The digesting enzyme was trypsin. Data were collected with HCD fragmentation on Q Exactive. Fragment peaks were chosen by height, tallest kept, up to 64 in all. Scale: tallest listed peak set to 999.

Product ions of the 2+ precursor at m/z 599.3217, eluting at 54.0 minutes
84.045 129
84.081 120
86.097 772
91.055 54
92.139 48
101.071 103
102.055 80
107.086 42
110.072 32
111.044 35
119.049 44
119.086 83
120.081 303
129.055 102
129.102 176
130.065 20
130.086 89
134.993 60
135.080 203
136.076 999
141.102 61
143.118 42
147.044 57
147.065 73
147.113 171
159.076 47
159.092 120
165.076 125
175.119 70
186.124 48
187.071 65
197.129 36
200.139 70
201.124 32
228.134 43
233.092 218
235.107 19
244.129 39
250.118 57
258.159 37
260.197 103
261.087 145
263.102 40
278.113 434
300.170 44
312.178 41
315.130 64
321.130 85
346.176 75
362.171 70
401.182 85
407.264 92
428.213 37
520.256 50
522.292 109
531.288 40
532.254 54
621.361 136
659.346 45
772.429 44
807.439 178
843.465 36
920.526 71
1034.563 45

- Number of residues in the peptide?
  Residues: 9.

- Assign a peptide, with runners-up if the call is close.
  1. YNIWVDFLK | near certain

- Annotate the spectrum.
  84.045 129 unassigned
84.081 120 imm(K-NH3)
86.097 772 imm(L/I)
91.055 54 unassigned
92.139 48 unassigned
101.071 103 unassigned
102.055 80 unassigned
107.086 42 unassigned
110.072 32 unassigned
111.044 35 unassigned
119.049 44 unassigned
119.086 83 unassigned
120.081 303 imm(F)
129.055 102 unassigned
129.102 176 y1-H2O
130.065 20 unassigned
130.086 89 y1-NH3
134.993 60 unassigned
135.080 203 unassigned
136.076 999 imm(Y)
141.102 61 unassigned
143.118 42 unassigned
147.044 57 unassigned
147.065 73 unassigned
147.113 171 y1
159.076 47 unassigned
159.092 120 imm(W)
165.076 125 unassigned
175.119 70 unassigned
186.124 48 unassigned
187.071 65 unassigned
197.129 36 unassigned
200.139 70 internal NI-CO
201.124 32 unassigned
228.134 43 internal NI
233.092 218 unassigned
235.107 19 internal DF-CO
244.129 39 unassigned
250.118 57 a2
258.159 37 unassigned
260.197 103 y2
261.087 145 b2-NH3
263.102 40 internal DF
278.113 434 b2
300.170 44 internal IW
312.178 41 unassigned
315.130 64 unassigned
321.130 85 unassigned
346.176 75 unassigned
362.171 70 internal VDF
401.182 85 internal WVD
407.264 92 y3
428.213 37 unassigned
520.256 50 unassigned
522.292 109 y4
531.288 40 unassigned
532.254 54 unassigned
621.361 136 y5
659.346 45 unassigned
772.429 44 unassigned
807.439 178 y6
843.465 36 unassigned
920.526 71 y7
1034.563 45 y8

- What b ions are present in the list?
  b2.